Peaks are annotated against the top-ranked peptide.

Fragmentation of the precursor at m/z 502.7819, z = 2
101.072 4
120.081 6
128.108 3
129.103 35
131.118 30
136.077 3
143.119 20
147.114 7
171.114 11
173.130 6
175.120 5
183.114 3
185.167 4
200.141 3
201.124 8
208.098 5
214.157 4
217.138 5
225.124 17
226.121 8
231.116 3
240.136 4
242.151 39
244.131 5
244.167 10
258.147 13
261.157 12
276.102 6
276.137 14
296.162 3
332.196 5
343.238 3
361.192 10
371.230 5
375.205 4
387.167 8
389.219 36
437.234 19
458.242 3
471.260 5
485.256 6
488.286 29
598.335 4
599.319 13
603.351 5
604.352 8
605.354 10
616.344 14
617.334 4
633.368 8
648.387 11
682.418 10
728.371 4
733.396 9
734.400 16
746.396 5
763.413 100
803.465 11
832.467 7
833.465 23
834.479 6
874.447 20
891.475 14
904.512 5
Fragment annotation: 101.072 -> imm Q, 120.081 -> imm F, 129.103 -> y1-H2O, 147.114 -> y1, 214.157 -> a2, 225.124 -> b2-NH3, 242.151 -> b2, 244.131 -> y2-NH3, 261.157 -> y2, 276.137 -> int. QF, 332.196 -> y3, 375.205 -> int. FQV, 389.219 -> b3, 471.260 -> y5-NH3, 488.286 -> y5, 598.335 -> b5-H2O, 599.319 -> b5-NH3, 616.344 -> b5, 763.413 -> y7, 874.447 -> y8-NH3, 891.475 -> y8
Candidates:
1) IQFQVGANK - 0.99
Chemical formula: C45H73N13O13
Monoisotopic mass: 1003.5451 Da
Mass error: +4.1 ppm
Explained intensity: 52%
Bond coverage: 8 of 8
Protein: Flagellin (DEACI_2053, A0A8S0Y4S5)
Position in protein: 148-156
Taxon: Acididesulfobacillus acetoxydans
Order taken from the database: none

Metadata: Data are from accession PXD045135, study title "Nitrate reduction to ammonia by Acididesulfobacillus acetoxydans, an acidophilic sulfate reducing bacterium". Sample source (organism): Acididesulfobacillus acetoxydans. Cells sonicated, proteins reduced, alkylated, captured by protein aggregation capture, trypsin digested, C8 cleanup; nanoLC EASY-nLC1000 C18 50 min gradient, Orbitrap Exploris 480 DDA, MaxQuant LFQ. Protease used: trypsin. Instrument: Orbitrap Exploris 480; fragmentation: HCD.